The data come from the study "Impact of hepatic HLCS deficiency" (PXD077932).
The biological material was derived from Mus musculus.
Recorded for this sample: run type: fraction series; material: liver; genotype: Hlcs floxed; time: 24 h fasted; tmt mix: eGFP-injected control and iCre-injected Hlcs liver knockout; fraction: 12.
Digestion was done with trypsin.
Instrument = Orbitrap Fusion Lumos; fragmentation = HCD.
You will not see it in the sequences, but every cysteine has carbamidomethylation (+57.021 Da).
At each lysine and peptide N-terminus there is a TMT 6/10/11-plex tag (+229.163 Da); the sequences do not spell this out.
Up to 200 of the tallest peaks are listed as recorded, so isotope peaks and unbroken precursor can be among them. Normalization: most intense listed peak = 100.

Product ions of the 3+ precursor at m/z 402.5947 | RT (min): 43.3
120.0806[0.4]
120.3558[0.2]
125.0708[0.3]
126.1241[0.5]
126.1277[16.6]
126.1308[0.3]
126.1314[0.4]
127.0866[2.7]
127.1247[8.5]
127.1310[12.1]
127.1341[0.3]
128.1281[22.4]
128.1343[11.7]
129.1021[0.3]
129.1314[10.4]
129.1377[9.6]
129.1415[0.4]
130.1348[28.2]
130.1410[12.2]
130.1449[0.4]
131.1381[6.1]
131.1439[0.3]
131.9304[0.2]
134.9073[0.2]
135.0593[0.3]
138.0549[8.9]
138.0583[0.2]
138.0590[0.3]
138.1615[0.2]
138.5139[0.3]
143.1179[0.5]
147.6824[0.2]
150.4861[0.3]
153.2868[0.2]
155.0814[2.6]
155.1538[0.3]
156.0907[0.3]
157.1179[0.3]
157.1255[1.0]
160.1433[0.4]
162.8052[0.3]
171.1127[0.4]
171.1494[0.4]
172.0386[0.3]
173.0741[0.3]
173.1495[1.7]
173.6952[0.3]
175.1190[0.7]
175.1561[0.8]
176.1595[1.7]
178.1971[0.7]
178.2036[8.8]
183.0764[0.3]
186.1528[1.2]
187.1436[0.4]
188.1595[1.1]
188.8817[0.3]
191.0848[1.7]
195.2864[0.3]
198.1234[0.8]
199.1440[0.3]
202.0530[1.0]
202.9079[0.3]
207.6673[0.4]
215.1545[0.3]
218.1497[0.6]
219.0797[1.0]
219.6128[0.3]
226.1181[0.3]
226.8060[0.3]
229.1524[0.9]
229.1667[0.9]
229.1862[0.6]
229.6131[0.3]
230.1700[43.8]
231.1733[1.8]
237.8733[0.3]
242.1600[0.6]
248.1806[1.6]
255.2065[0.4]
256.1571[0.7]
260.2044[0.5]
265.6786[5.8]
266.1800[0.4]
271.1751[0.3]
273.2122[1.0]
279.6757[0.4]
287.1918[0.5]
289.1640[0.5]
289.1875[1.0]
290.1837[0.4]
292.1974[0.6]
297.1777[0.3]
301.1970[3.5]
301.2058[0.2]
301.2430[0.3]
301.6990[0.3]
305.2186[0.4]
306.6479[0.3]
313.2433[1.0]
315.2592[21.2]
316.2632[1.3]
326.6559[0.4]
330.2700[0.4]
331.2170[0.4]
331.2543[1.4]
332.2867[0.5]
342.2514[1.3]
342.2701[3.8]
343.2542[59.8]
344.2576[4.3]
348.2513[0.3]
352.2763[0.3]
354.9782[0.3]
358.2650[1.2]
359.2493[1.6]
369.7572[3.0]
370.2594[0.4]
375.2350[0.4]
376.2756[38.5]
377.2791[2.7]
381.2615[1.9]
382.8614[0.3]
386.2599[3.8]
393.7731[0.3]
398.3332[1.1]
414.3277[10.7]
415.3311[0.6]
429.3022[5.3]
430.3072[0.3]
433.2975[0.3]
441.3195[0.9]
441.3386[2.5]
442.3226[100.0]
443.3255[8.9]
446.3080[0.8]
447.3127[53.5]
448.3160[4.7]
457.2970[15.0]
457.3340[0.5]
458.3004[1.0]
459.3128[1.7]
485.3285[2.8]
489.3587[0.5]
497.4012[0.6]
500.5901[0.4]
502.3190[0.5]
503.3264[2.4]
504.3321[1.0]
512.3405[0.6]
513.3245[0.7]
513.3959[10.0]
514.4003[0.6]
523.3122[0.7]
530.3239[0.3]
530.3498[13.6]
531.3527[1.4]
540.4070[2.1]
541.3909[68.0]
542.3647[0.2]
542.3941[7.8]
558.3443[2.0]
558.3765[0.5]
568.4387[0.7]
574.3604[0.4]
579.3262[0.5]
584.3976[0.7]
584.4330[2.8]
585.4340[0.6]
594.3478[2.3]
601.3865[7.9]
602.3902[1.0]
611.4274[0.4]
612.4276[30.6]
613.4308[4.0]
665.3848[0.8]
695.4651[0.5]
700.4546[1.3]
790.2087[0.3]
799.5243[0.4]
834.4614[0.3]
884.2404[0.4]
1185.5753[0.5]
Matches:
1. IVVAM[+15.9949]AK (secure, 99%)
Molecular formula: C49[13C]8H102N10[15N]2O13S | Mass error: +0.3 ppm | Explained intensity: 84% | Protein match: Enoyl-CoA hydratase, mitochondrial (Echs1, Q8BH95) | Protein's organism: Mus musculus
Identified fragments:
126.1241 tag reporter
126.1277 tag reporter
126.1308 tag reporter
126.1314 tag reporter
127.1247 tag reporter
127.1310 tag reporter
127.1341 tag reporter
128.1281 tag reporter
128.1343 tag reporter
129.1314 tag reporter
129.1377 tag reporter
129.1415 tag reporter
130.1348 tag reporter
130.1410 tag reporter
130.1449 tag reporter
131.1381 tag reporter
131.1439 tag reporter
143.1179 int. VA-CO
171.1127 int. VA
171.1494 int. VV-CO
191.0848 int. AM[+15.9949]-CO
199.1440 int. VV
219.0797 int. AM[+15.9949]
230.1700 whole tag
231.1733 whole tag iso1
289.1640 y3-NH3++
315.2592 a1
316.2632 a1 iso1
343.2542 b1
344.2576 b1 iso1
358.2650 y1-H2O
359.2493 y1-NH3
376.2756 y1
377.2791 y1 iso1
381.2615 precursor-CH4SO+++
414.3277 a2
415.3311 a2 iso1
429.3022 y2-H2O
430.3072 y2-H2O iso1
442.3226 b2
443.3255 b2 iso1
447.3127 y2
448.3160 y2 iso1
513.3959 a3
514.4003 a3 iso1
530.3498 y3-CH4SO
531.3527 y3-CH4SO iso1
541.3909 b3
542.3941 b3 iso1
584.4330 a4
585.4340 a4 iso1
594.3478 y3
601.3865 y4-CH4SO
602.3902 y4-CH4SO iso1
612.4276 b4
613.4308 b4 iso1
665.3848 y4
695.4651 b5-CH4SO
700.4546 y5-CH4SO
799.5243 y6-CH4SO